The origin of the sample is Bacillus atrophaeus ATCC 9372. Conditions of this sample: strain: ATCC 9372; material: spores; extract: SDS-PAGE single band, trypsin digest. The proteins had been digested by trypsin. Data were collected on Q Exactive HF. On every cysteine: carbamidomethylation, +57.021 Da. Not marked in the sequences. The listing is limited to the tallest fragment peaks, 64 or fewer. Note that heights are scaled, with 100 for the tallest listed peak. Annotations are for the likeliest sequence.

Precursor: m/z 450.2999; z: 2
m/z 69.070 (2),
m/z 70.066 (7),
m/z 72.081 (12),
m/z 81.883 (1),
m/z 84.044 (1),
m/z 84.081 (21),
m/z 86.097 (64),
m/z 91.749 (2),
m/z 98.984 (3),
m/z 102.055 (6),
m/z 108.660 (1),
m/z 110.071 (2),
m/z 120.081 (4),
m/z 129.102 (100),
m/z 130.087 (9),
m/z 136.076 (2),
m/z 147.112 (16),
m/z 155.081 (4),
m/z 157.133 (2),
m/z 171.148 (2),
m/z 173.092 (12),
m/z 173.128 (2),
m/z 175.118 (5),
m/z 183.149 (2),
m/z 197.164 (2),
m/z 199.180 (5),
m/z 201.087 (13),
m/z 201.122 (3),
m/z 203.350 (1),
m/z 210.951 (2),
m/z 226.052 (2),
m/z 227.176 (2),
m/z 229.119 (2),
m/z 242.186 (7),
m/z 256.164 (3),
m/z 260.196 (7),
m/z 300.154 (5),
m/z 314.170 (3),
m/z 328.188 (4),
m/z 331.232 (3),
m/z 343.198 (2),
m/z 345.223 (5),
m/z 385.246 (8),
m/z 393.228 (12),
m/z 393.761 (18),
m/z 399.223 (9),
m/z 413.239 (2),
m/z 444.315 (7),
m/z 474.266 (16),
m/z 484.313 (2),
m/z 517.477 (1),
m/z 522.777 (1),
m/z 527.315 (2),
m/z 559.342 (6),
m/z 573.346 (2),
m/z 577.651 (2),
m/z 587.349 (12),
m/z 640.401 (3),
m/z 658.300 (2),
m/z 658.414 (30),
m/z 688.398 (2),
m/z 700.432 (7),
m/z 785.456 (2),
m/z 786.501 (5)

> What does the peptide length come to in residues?
8 residues long.

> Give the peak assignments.
y1 = 147.11, y2 = 260.20, y3 = 331.23, y4 = 444.32, y5 = 559.34, y6 = 658.41, y7 = 786.50, y7²⁺ = 393.76, b2 = 242.19, b6 = 640.40, y1-H2O = 129.10, y1-NH3 = 130.09, y7-NH3²⁺ = 385.25, int(DLA) = 300.15, int(VDL) = 328.19, int(KVD) = 343.20, int(VDLA) = 399.22, int(DLAI) = 413.24, V immonium = 72.08, K-NH3 immonium = 84.08, L/I immonium = 86.10

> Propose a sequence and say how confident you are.
1) IKVDLAIK	99%

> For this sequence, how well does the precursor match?
The theoretical value, m/z 450.2999, yields a relative error of +0.1 ppm.

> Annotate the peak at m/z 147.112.
Assignment for m/z 147.112: y1, i.e. the last residue (K), charge 1+.

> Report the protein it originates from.
Bacteriocin-associated integral membrane protein (BATR1942_20270, A0ABM5M486), residues 318 to 325.

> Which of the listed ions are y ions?
y1, y2, y3, y4, y5, y6 and y7.